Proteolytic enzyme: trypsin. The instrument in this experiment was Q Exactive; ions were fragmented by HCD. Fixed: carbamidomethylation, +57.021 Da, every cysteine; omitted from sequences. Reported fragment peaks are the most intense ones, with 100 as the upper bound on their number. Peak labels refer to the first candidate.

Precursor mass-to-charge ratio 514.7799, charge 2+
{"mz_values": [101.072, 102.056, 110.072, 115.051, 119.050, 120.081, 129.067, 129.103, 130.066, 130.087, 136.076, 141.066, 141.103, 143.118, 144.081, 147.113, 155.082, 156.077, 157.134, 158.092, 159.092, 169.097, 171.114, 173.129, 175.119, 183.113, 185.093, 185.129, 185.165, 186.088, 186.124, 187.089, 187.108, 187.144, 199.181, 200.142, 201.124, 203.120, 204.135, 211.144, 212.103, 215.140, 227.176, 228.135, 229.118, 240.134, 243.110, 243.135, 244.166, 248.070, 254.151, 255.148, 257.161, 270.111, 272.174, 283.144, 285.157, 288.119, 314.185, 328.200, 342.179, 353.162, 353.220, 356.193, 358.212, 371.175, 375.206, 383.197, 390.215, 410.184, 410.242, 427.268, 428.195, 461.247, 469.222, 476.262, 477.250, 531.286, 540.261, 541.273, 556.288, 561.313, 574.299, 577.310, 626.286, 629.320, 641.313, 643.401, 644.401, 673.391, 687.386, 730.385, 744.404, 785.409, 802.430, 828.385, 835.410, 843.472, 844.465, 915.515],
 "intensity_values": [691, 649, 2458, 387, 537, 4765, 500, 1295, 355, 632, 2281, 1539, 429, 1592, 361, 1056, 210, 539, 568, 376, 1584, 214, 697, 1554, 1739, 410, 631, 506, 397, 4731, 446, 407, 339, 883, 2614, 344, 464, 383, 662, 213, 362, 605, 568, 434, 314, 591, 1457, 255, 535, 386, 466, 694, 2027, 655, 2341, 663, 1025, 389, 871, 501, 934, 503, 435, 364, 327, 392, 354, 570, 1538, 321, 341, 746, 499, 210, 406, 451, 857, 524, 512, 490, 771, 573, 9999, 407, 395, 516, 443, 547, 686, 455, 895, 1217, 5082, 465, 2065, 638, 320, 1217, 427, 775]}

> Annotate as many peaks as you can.
147.113 is y(1) +K, 204.135 is y(2) +G, 390.215 is y(3) +W, 477.250 is y(4) +S, 574.299 is y(5) +P, 687.386 is y(6) +I, 744.404 is y(7) +G, 843.472 is y(8) +V, 115.051 is b(2) +GG, 186.088 is b(3) +A, 285.157 is b(4) +V, 342.179 is b(5) +G, 129.103 is y(1)-H2O, 130.087 is y(1)-NH3, 186.124 is y(2)-H2O, 187.108 is y(2)-NH3, 556.288 is y(5)-H2O, 158.092 is a(3), 257.161 is a(4), 314.185 is a(5), 228.135 is internal GAV, 353.162 is internal PSW-H2O, 371.175 is internal PSW, 428.195 is internal PSWG, 159.092 is imm(W), 187.089 is b(3) iso1

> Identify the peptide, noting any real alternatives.
GGAVGIPSWGK (very high, 99%)

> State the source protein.
Terpene cyclase/mutase family member (lss, A4FVM4, Danio rerio), residues 185 to 195; number of other genes with the same peptide: 7.

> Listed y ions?
y1, y2, y3, y4, y5, y6, y7 and y8.

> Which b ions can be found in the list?
b2, b3, b4 and b5.